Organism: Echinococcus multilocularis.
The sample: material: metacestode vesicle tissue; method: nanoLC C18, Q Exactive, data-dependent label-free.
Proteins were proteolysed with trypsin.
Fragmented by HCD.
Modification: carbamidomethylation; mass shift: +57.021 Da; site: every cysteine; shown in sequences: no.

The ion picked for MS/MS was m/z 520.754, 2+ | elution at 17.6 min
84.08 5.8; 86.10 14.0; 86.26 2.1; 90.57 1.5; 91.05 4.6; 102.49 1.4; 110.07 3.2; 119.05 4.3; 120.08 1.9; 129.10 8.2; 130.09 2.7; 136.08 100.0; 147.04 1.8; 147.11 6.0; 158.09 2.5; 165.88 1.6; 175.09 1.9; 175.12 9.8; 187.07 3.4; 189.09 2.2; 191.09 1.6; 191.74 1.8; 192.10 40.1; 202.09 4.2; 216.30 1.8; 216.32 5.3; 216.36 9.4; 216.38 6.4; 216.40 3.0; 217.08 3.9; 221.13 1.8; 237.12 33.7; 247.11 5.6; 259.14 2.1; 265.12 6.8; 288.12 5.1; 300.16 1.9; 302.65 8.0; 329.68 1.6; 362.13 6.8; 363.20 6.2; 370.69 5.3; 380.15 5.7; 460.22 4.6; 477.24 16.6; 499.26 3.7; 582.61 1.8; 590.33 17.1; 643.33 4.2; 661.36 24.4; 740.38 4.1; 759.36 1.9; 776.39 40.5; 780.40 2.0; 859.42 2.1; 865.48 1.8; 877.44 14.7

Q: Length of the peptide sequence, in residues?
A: Length: 9 residues.

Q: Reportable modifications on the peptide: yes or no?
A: No modification to report.

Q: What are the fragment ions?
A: 175.12 is y1 +R; 363.20 is y3 +ST; 477.24 is y4 +N; 590.33 is y5 +L; 661.36 is y6 +A; 776.39 is y7 +D; 877.44 is y8 +T; 265.12 is b2 +YT; 380.15 is b3 +D; 158.09 is y1-17; 259.14 is y2-17; 460.22 is y4-17; 759.36 is y7-17; 859.42 is y8-18; 247.11 is b2-18; 362.13 is b3-18; 237.12 is a2; 187.07 is DA internal; 189.09 is ST internal; 217.08 is TD internal; 288.12 is TDA internal; 300.16 is DAL internal; 86.10 is imm(L/I); 136.08 is imm(Y)

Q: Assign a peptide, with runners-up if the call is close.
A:
1. YTDALNSTR (firm)